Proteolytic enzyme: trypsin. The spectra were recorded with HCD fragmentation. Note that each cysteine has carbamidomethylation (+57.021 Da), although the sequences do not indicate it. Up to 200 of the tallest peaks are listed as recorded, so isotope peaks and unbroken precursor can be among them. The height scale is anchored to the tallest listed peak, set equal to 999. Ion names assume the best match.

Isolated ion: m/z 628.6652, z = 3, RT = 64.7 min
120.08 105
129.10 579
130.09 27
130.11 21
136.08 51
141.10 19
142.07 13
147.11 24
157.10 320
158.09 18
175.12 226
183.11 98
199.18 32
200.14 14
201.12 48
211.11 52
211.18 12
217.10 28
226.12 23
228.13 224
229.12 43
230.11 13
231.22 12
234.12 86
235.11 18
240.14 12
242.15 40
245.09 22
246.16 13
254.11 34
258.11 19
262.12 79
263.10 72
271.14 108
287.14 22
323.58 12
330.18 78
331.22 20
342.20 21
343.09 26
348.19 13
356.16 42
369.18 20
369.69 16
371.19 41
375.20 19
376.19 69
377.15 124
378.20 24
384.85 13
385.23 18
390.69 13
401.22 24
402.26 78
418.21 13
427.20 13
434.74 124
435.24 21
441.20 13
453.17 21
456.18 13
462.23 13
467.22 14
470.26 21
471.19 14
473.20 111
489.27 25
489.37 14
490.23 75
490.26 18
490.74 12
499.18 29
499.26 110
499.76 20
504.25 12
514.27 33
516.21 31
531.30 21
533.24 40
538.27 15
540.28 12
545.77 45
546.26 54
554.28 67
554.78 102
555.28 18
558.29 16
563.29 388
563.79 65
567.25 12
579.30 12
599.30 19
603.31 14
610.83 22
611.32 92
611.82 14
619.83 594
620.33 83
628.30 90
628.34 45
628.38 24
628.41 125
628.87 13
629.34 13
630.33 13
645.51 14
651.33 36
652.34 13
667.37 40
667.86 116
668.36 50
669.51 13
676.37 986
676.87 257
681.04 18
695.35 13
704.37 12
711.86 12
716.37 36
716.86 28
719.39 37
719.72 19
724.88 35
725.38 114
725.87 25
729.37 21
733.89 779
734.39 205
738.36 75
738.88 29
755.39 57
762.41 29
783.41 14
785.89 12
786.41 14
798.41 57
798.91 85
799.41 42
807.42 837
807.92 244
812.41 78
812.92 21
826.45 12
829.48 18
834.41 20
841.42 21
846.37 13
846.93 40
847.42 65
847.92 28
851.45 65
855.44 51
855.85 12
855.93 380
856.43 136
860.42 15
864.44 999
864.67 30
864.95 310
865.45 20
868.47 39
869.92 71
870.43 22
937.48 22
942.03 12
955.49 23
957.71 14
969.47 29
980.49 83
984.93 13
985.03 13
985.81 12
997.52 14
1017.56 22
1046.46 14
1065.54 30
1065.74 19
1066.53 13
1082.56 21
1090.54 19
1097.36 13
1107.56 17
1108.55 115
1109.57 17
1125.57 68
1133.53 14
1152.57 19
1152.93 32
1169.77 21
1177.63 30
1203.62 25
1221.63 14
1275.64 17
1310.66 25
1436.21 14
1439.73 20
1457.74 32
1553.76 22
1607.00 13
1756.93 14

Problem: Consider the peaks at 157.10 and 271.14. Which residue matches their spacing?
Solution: The gap equals 114.04 and corresponds to asparagine (N), which has a residue mass of 114.04.

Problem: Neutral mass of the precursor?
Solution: Take the m/z, subtract 1.00728, multiply what remains by 3, and you get 1882.974 Da.

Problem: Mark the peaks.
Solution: y1 +R 175.12; y2 +R 331.22; y3 +A 402.26; y4 +E 531.30; y6 +SH 755.39; y6^2+ 378.20; y7 +L 868.47; y7^2+ 434.74; y8 +E 997.52; y8^2+ 499.26; y9 +Q 1125.57; y9^2+ 563.29; y10^2+ +I 619.83; y11^2+ +L 676.37; y12^2+ +D 733.89; y13^2+ +F 807.42; y14^2+ +N 864.44; b1 +(+43.01)-L 157.10; b2 +N 271.14; b3 +F 418.21; b4 +D 533.24; b13 1553.76; b14^2+ +R 855.44; y1-17 158.09; y3-17 385.23; y4-17 514.27; y5-17 651.33; y6-17 738.36; y6-17^2+ 369.69; y7-17 851.45; y8-17 980.49; y8-18^2+ 490.26; y8-17^2+ 490.74; y9-18 1107.56; y9-17 1108.55; y9-18^2+ 554.28; y9-17^2+ 554.78; y10-17 1221.63; y10-18^2+ 610.83; y10-17^2+ 611.32; y11-18^2+ 667.37; y11-17^2+ 667.86; y12-18^2+ 724.88; y12-17^2+ 725.38; y13-18^2+ 798.41; y13-17^2+ 798.91; y14-17^2+ 855.93; b2-17 254.11; b4-17 516.21; b14-17^2+ 846.93; a1 129.10; LS-18 internal 183.11; LS internal 201.12; DL internal 229.12; QE-28 internal 230.11; NF-28 internal 234.12; FD-28 internal 235.11; IQ internal 242.15; QE internal 258.11; NF internal 262.12; FD internal 263.10; DLI internal 342.20; IQE internal 371.19; FDL internal 376.19; NFD internal 377.15; ELSH internal 467.22; DLIQ internal 470.26; FDLI internal 489.27; NFDL internal 490.23; imm. F 120.08; a1 isotope 130.11; y7^2+ isotope 435.24; y8^2+ isotope 499.76; y9-17^2+ isotope 555.28; y9^2+ isotope 563.79; y10-17^2+ isotope 611.82; y10^2+ isotope 620.33; y5-17 isotope 652.34; y11-17^2+ isotope 668.36; y11^2+ isotope 676.87; y12-17^2+ isotope 725.87; y12^2+ isotope 734.39; y13-17^2+ isotope 799.41; y13^2+ isotope 807.92; y14-17^2+ isotope 856.43; y14^2+ isotope 864.95; y14^2+ 2nd isotope 865.45

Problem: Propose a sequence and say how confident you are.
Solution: (+43.01)-LNFDLIQELSHEARR
Match probability: 0.99

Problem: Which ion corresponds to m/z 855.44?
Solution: The peak at m/z 855.44 is assigned to b14^2+, which represents the first 14 residues (LNFDLIQELSHEAR), charge 2+.

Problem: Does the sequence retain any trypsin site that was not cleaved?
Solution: 1, namely after R14.

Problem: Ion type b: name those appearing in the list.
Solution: b1, b2, b3, b4, b13 and b14.

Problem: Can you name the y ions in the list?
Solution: y1, y2, y3, y4, y6, y7, y8, y9, y10, y11, y12, y13 and y14.